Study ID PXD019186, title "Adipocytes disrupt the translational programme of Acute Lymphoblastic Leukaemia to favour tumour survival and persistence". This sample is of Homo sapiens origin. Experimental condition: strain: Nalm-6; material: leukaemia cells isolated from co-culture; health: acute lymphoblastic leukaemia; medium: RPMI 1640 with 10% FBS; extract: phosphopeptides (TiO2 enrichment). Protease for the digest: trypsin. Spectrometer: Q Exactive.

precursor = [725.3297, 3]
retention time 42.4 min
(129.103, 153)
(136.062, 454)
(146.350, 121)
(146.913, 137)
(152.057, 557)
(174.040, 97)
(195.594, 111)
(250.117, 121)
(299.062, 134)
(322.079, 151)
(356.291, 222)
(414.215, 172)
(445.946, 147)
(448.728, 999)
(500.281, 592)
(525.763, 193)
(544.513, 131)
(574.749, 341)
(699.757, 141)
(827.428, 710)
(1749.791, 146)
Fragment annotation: no assignments
Possible sequences: no reliable match
Measured neutral mass: 2172.967 Da